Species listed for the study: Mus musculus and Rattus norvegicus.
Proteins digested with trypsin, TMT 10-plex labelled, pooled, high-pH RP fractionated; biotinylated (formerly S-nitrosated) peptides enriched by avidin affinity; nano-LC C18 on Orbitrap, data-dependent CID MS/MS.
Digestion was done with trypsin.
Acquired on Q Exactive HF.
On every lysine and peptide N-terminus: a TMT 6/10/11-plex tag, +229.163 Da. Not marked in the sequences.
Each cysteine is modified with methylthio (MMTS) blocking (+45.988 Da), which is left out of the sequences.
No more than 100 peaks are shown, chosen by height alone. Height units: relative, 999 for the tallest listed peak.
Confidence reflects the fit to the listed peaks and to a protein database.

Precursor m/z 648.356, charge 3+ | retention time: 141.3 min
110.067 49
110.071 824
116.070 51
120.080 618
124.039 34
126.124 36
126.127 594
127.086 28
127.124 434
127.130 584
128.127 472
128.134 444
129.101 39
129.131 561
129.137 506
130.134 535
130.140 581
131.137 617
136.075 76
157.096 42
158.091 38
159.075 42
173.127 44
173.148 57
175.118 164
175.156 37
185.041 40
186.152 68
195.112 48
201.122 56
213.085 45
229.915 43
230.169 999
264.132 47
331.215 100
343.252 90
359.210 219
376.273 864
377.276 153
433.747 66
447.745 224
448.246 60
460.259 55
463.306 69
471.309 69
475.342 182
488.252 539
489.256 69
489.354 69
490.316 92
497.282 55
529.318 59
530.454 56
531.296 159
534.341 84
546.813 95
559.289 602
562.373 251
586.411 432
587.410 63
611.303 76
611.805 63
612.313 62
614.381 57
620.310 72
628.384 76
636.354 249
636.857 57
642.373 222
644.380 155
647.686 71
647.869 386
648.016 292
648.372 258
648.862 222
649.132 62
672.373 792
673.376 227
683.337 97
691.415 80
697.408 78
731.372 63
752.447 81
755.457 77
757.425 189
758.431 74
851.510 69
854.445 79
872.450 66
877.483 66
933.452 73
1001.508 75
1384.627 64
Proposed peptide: EEAIPPSLGEESVK (probable)
Modified residues: only the fixed ones
Monoisotopic mass: 1942.0665 Da
Share of listed intensity explained: 61%
Cleavages seen: 9 of 13
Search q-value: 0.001
From protein: Nestin (Nes, P21263)
Residues: 1401-1414
Observed mass: 1942.046 Da
Fragment annotation: tag reporter 126.124 | tag reporter 126.127 | tag reporter 127.124 | tag reporter 127.130 | tag reporter 128.127 | tag reporter 128.134 | tag reporter 129.131 | tag reporter 129.137 | tag reporter 130.134 | tag reporter 130.140 | tag reporter 131.137 | cleaved tag 230.169 | a1 331.215 | b1 359.210 | y1 376.273 | y1 iso1 377.276 | a2 460.259 | y2 475.342 | b2 488.252 | b2 iso1 489.256 | a3 531.296 | b3 559.289 | y3 562.373 | y10++ 636.354 | y10++ iso1 636.857 | a4 644.380 | b4 672.373 | b4 iso1 673.376 | y4 691.415 | y6 877.483